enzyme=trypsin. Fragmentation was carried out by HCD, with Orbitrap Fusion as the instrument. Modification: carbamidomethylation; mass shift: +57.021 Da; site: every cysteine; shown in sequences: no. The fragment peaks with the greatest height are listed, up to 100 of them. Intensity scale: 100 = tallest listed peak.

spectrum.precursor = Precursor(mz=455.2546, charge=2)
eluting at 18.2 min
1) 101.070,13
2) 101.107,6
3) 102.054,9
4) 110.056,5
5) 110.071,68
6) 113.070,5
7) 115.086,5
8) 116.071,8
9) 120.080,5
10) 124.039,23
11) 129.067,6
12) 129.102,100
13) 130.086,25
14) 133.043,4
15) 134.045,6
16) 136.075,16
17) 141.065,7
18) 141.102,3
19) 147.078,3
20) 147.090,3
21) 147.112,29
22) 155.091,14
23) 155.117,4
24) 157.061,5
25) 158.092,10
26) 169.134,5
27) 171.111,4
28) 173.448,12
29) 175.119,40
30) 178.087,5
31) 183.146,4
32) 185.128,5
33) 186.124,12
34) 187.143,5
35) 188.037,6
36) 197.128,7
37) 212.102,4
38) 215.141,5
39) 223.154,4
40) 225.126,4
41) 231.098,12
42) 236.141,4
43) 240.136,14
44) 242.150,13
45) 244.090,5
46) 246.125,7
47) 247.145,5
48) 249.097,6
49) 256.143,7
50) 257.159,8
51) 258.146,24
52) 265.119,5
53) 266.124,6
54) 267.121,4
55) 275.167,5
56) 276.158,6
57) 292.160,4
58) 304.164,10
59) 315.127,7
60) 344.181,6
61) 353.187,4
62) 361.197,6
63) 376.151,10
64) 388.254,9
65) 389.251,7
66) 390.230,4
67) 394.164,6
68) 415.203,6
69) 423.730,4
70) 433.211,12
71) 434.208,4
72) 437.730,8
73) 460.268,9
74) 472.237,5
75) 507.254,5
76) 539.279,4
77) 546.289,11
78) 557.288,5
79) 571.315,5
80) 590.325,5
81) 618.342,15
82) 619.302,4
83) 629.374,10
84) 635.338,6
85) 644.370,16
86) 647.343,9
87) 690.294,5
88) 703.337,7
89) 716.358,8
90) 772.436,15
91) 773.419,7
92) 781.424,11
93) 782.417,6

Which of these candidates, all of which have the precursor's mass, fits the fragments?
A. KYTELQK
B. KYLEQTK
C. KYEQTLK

The answer is A, KYTELQK.

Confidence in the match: confident, 98%
Ions assigned: 101.070 imm(Q); 101.107 a1; 102.054 imm(E); 129.102 y1-H2O; 130.086 y1-NH3; 136.075 imm(Y); 147.112 y1; 257.159 y2-H2O; 258.146 y2-NH3; 275.167 y2; 388.254 y3; 618.342 y5; 635.338 b5